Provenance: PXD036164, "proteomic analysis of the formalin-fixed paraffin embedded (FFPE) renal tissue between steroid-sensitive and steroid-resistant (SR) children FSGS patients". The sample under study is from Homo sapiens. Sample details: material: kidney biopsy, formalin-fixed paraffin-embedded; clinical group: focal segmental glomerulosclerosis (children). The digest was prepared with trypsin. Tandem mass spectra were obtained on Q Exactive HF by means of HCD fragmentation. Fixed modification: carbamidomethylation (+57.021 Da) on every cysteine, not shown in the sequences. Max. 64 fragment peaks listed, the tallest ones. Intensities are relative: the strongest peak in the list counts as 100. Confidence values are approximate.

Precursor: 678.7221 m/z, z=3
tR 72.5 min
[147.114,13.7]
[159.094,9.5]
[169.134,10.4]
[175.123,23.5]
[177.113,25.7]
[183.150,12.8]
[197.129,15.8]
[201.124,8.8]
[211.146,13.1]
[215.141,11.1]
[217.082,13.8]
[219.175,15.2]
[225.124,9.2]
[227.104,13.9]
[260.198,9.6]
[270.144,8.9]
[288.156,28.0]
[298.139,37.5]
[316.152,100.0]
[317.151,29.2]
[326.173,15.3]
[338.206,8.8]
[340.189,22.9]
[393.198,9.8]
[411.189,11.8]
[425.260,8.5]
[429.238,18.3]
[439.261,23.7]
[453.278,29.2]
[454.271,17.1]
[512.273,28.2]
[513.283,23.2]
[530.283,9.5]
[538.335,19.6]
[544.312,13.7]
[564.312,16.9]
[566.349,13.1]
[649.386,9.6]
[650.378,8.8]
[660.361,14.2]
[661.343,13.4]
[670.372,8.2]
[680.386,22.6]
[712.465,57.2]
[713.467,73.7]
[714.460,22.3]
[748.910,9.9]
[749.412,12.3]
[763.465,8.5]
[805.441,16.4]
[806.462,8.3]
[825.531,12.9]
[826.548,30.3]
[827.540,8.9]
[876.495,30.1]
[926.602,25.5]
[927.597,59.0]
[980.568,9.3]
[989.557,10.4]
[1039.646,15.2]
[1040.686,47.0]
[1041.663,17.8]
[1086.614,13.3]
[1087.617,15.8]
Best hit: PVELVPPESPLAQLFLER
Estimated probability: 75%
Neutral mass: 2033.144 Da
Ions assigned:
- y4, 564.312
- y6, 805.441
- y7, 876.495
- y9, 1086.614
- y13²⁺, 748.910
- b2, 197.129
- b3, 326.173
- b4, 439.261
- y5-NH3, 660.361
- a2, 169.134
- y13²⁺ iso1, 749.412
- y9 iso1, 1087.617